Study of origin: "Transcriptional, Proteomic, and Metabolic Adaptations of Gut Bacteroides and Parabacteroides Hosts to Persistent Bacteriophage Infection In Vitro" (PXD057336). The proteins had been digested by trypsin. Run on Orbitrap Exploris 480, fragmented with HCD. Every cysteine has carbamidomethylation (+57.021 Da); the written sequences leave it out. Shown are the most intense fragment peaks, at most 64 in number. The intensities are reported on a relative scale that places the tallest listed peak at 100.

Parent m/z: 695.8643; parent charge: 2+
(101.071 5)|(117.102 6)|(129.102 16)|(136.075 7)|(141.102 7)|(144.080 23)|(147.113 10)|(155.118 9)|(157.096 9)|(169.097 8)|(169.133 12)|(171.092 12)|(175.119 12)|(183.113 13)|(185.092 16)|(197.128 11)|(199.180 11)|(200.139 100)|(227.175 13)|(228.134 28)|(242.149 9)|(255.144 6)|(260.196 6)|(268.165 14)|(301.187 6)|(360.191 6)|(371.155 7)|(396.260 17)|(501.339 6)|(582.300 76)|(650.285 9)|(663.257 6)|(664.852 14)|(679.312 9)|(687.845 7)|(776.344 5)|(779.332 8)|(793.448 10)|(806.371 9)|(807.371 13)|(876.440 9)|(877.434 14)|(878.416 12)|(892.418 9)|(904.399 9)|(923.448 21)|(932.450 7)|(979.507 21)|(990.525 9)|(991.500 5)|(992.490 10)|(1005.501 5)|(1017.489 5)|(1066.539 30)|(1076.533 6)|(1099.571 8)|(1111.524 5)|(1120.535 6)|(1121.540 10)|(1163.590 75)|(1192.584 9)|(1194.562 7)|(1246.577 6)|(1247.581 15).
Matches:
1) NLPSGEYELQLK 0.99
Molecular formula: C62H99N15O21 | Precursor error: +0.0 ppm | Matched intensity: 49% | Cleavages seen: 7 of 11 | Residues whose order the peaks leave open: N1-L2, G5-E6, Y7-E8, L9-Q10
Explained peaks: 200.139 a2 | 582.300 y10++ | 1163.590 y10 | 1066.539 y9 | 228.134 b2 | 979.507 y8 | 129.102 y1-H2O | 185.092 internal PS | 793.448 y6 | 147.113 y1 | 242.149 internal LQ | 157.096 internal PS-CO | 136.075 imm Y | 371.155 internal PSGE | 501.339 y4 | 663.257 internal PSGEYE | 260.196 y2 | 101.071 imm Q